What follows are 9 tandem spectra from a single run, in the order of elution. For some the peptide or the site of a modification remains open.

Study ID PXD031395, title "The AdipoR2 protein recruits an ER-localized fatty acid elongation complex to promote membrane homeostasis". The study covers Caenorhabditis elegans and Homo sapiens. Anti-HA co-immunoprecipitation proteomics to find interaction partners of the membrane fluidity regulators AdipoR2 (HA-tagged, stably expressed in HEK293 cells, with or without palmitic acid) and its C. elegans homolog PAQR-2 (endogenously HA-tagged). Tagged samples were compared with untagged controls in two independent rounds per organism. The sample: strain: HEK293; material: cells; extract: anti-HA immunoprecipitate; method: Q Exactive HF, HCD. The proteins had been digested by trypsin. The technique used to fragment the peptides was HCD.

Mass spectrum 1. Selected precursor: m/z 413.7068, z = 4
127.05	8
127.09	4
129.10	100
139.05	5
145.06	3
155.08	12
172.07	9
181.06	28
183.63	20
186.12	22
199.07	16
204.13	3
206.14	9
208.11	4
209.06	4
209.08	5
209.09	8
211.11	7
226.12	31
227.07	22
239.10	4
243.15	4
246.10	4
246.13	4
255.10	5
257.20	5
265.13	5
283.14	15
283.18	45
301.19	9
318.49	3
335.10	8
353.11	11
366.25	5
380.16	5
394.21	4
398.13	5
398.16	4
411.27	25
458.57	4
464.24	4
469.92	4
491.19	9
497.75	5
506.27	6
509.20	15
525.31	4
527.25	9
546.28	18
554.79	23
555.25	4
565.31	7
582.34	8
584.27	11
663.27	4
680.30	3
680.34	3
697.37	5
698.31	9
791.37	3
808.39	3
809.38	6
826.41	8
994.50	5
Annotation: no assignments
Top candidate: none found

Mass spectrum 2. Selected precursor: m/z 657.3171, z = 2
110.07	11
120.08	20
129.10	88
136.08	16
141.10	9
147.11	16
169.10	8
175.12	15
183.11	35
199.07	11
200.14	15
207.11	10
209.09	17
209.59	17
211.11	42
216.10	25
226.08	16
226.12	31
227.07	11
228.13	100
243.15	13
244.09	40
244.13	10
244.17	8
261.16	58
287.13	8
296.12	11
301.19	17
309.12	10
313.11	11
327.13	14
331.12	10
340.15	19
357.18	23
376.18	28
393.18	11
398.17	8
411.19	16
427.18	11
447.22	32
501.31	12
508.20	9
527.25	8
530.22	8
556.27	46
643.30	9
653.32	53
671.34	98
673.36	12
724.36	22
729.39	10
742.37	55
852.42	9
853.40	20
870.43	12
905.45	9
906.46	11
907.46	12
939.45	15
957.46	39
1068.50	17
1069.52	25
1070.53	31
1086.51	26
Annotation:
mz,ion
147.11,y1
261.16,y2
671.34,y6
244.09,b3
331.12,b4
556.27,b6
643.30,b7
527.25,b11++
129.10,y1-H2O
243.15,y2-H2O
244.13,y2-NH3
653.32,y6-H2O
226.08,b3-H2O
313.11,b4-H2O
216.10,a3
411.19,internal PSPE
Top candidate: [Formyl]-ASGSKPSPSPENK (0.80); alternatively AS[Formyl]GSKPSPSPENK (0.05)
The fragments leave the site open.
From protein: Matrix-remodeling-associated protein 5 (MXRA5, Q9NR99)
Position in protein: 1252-1264

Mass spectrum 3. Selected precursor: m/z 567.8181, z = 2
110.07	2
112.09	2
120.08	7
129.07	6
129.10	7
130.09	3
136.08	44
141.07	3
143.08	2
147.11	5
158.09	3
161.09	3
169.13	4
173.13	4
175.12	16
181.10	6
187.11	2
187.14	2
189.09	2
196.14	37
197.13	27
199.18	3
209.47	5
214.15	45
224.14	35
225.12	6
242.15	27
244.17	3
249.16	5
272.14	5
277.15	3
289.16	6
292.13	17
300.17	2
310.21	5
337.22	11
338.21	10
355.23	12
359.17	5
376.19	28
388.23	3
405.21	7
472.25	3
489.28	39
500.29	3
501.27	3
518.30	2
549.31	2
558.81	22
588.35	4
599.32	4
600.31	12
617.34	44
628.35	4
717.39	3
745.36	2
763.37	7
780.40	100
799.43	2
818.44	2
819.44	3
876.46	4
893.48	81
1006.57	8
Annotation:
mz,ion
175.12,y1
617.34,y4
780.40,y5
893.48,y6
1006.57,y7
242.15,b2
355.23,b3
518.30,b4
158.09,y1-NH3
599.32,y4-H2O
600.31,y4-NH3
300.17,y4-H2O++
763.37,y5-NH3
876.46,y6-NH3
224.14,b2-H2O
225.12,b2-NH3
337.22,b3-H2O
338.21,b3-NH3
500.29,b4-H2O
501.27,b4-NH3
214.15,a2
558.81,precursor-H2O++
249.16,internal LY-CO
277.15,internal LY
112.09,Imm-R-NH3
136.08,Imm-Y
Top candidate: QLLYWE[Methyl]LR (0.85)
Formula: C55H83N13O13
Explained intensity: 65%
From protein: APC membrane recruitment protein 1 (AMER1, Q5JTC6)
Position in protein: 567-574
Residues the ladder does not order: W5-L7

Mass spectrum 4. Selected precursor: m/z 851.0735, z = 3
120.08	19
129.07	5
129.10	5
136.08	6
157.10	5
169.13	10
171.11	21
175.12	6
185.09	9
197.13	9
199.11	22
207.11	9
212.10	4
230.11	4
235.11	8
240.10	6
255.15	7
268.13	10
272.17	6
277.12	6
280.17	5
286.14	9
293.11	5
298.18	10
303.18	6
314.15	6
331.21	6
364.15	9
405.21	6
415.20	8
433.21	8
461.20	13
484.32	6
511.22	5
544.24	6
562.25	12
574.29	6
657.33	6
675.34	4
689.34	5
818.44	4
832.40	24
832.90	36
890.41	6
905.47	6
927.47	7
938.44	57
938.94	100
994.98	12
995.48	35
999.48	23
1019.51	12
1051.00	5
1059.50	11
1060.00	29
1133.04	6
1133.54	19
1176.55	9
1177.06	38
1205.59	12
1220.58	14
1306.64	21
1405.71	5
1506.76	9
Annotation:
mz,ion
175.12,y1
272.17,y2
484.32,y4
1220.58,y10
832.40,y14++
938.44,y16++
994.98,y17++
1059.50,y18++
1133.04,y19++
1176.55,y20++
199.11,b2
286.14,b3
433.21,b4
562.25,b5
675.34,b6
255.15,y2-NH3
1051.00,y18-NH3++
268.13,b3-H2O
415.20,b4-H2O
544.24,b5-H2O
657.33,b6-H2O
171.11,a2
405.21,a4
364.15,internal SFE
461.20,internal PSFE
574.29,internal PSFEL
120.08,Imm-F
136.08,Imm-Y
832.90,y14++ iso1
938.94,y16++ iso1
995.48,y17++ iso1
1060.00,y18++ iso1
1133.54,y19++ iso1
1177.06,y20++ iso1
Top candidate: TPSFELPDASERPPTYC[Methylthio]ELVPR as its M+1 isotope (0.90)
Formula: C112H172N28O36S2
Explained intensity: 72%
From protein: SH2 domain-containing protein 3A (SH2D3A, Q9BRG2)
Position in protein: 216-237
Residues the ladder does not order: T1-P2, P7-D8, A9-R12, P13-E18, L19-V20

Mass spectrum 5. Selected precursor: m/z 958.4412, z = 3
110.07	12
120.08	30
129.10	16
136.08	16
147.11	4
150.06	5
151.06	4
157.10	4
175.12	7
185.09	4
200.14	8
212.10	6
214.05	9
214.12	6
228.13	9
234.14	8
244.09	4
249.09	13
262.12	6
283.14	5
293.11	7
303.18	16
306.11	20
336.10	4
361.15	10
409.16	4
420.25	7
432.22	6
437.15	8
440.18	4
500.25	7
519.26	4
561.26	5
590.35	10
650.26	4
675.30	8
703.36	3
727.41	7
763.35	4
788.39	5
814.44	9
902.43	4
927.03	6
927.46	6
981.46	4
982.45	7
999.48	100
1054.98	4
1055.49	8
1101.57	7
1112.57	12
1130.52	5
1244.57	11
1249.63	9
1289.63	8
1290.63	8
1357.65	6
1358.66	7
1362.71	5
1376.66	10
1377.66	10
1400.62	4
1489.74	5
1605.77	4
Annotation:
mz,ion
147.11,y1
234.14,y2
420.25,y4
590.35,y6
727.41,y7
814.44,y8
1101.57,y10
1289.63,y12
1376.66,y13
1489.74,y14
981.46,y19++
1054.98,y20++
249.09,b2
306.11,b3
437.15,b4
650.26,b6
763.35,b7
129.10,y1-H2O
1358.66,y13-H2O
185.09,b2-CH4SO
409.16,a4
244.09,internal GDA
336.10,internal M[Oxidation]GM
432.22,internal IFNG
110.07,Imm-H
120.08,Imm-F
1055.49,y20++ iso1
1290.63,y12 iso1
1377.66,y13 iso1
Top candidate: TM[Oxidation]GMVNIFNGDADLSGMTWSHGLSVSK as its M+2 isotope (0.85); alternatively TM[Oxidation]GMVNIFN[Deamidated]GDADLSGMTWSHGLSVSK as its M+1 isotope (0.10)
The extra dalton could be deamidation or an isotope peak.
Formula: C122H191N33O41S3
Explained intensity: 42%
From protein: Serpin B4 (SERPINB4, P48594)
Position in protein: 301-327
Residues the ladder does not order: T1-M2, V5-N6, N9-D13, G16-M17, T18-W19, G22-L23, S24-V25

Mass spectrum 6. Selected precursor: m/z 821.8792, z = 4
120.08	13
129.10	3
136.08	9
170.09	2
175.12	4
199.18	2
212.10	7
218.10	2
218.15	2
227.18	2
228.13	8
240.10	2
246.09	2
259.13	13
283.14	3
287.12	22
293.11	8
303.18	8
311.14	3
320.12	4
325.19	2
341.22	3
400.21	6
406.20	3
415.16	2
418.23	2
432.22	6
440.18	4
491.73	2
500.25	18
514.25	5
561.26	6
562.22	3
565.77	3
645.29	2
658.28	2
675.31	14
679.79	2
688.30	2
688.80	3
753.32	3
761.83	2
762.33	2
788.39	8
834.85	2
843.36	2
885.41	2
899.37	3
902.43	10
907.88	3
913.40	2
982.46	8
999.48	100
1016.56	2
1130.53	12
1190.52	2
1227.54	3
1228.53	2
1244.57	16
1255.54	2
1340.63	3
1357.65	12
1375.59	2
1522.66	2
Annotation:
mz,ion
175.12,y1
303.18,y2
432.22,y3
561.26,y4
675.31,y5
788.39,y6
902.43,y7
999.48,y8
500.25,y8++
1130.53,y9
565.77,y9++
1244.57,y10
1357.65,y11
415.16,b4
562.22,b5
1190.52,b10
1375.59,b12
688.30,b12++
1522.66,b13
761.83,b13++
843.36,b14++
907.88,b15++
658.28,y5-NH3
885.41,y7-NH3
982.46,y8-NH3
491.73,y8-NH3++
1227.54,y10-NH3
1340.63,y11-NH3
679.79,b12-NH3++
753.32,b13-NH3++
834.85,b14-NH3++
899.37,b15-NH3++
199.18,internal IL-CO
212.10,internal PN
218.10,internal NM-CO
227.18,internal IL
228.13,internal LN
246.09,internal NM
283.14,internal FY-CO
293.11,internal YE
311.14,internal FY
325.19,internal PNL
341.22,internal ILN
406.20,internal YEI
440.18,internal FYE
120.08,Imm-F
136.08,Imm-Y
688.80,b12++ iso1
762.33,b13++ iso1
Top candidate: ADNNFN[Deamidated]KEQQNAFYEILNMPNLNEEQR (0.40); alternatively ADNNFNKEQQ[Deamidated]NAFYEILNMPNLNEEQR (0.25); alternatively ADNNFNKEQ[Deamidated]QNAFYEILNMPNLNEEQR (0.20); alternatively ADNNFNKEQQN[Deamidated]AFYEILNMPNLNEEQR (0.10)
The fragments leave the site open.
From protein: Immunoglobulin G-binding protein A (spa, P38507)
Position in protein: 154-180

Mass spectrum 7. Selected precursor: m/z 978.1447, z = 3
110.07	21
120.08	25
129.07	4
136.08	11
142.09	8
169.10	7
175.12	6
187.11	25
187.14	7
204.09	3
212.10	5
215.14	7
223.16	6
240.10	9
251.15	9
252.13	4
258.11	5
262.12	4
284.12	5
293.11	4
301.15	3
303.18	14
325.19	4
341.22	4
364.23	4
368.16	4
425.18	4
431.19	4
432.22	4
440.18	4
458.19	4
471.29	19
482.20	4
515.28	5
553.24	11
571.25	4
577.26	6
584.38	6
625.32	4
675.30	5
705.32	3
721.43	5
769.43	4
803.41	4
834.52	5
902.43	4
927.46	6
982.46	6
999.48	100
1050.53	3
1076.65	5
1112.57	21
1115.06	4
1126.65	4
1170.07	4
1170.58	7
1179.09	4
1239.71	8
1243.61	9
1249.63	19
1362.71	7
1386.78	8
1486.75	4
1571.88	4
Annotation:
mz,ion
175.12,y1
303.18,y2
432.22,y3
675.30,y5
902.43,y7
999.48,y8
1112.57,y9
1249.63,y10
625.32,y10++
1362.71,y11
1050.53,y17++
262.12,b2
577.26,b4
705.32,b5
982.46,y8-NH3
1170.07,y19-NH3++
431.19,b3-NH3
212.10,internal PN
223.16,internal LH-CO
240.10,internal EQ-H2O
251.15,internal LH
258.11,internal EQ
293.11,internal YE
301.15,internal NK[Carboxymethyl]
325.19,internal LPN
364.23,internal ILH
440.18,internal FYE
110.07,Imm-H
120.08,Imm-F
136.08,Imm-Y
1170.58,y19-NH3++ iso1
Top candidate: FNK[Carboxymethyl]EQQNAFYEILHLPNLNEEQR (0.75)

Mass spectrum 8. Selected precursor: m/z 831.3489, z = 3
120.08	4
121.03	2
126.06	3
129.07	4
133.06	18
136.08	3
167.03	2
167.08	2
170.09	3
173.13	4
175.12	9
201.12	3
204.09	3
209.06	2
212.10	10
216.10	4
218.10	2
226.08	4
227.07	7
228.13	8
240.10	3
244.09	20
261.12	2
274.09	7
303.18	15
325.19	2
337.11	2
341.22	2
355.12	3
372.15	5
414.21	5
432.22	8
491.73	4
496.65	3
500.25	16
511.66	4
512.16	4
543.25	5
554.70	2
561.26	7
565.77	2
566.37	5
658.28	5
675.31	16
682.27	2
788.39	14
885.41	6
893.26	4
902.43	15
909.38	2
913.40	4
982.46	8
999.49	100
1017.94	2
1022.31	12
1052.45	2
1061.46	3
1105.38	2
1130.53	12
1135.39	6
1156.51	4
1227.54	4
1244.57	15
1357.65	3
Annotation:
mz,ion
175.12,y1
303.18,y2
432.22,y3
561.26,y4
675.31,y5
788.39,y6
902.43,y7
999.49,y8
500.25,y8++
1130.53,y9
565.77,y9++
1244.57,y10
1357.65,y11
244.09,b2
372.15,b3
1022.31,b8
1135.39,b9
414.21,y3-H2O
543.25,y4-H2O
658.28,y5-NH3
885.41,y7-NH3
982.46,y8-NH3
491.73,y8-NH3++
1227.54,y10-NH3
226.08,b2-H2O
227.07,b2-NH3
355.12,b3-NH3
216.10,a2
212.10,internal PN
228.13,internal LN
325.19,internal PNL
341.22,internal ILN
120.08,Imm-F
136.08,Imm-Y
Top candidate: DQQSAFYEILNMPNLNEEQR with an iron(III) ion in place of three protons (+52.911 Da); the site is not settled (0.90)
From protein: Immunoglobulin G-binding protein A (spa, P38507)
Position in protein: 103-122

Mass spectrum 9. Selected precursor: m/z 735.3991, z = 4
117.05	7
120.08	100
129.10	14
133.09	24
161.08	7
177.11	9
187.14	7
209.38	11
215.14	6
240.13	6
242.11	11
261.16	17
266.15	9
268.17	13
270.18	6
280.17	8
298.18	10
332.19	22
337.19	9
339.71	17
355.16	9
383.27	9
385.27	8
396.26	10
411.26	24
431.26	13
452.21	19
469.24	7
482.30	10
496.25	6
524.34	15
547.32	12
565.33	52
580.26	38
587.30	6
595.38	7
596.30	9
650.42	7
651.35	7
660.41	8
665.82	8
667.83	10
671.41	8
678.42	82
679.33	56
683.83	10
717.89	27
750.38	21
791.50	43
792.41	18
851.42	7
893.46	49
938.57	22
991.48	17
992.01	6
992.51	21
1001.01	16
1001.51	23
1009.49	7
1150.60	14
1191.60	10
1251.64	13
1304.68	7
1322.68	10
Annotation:
mz,ion
261.16,y2
332.19,y3
431.26,y4
580.26,y5
679.33,y6
792.41,y7
893.46,y8
1150.60,y11
1251.64,y12
1322.68,y13
1001.01,y20++
268.17,b3
565.33,b6
678.42,b7
791.50,b8
938.57,b9
129.10,y1-H2O
1304.68,y13-H2O
992.01,y20-H2O++
547.32,b6-H2O
660.41,b7-H2O
650.42,a7
187.14,internal TI-CO
215.14,internal TI
240.13,internal PAA
266.15,internal PPA
280.17,internal PTV-H2O
298.18,internal PTV
337.19,internal PPAA
355.16,internal PAAD
411.26,internal PTVL
452.21,internal PPAAD
524.34,internal PTVLI
671.41,internal PTVLIF
120.08,Imm-F
1001.51,y20++ iso1
Top candidate: PVAPTVLIFPPAADQVATGTVTIVC[Methylthio]VANK (0.99)
Formula: C133H220N32O38S2
Explained intensity: 72%
Residues the ladder does not order: P1-A3, P4-V6, P10-V16, G19-V21, N28-K29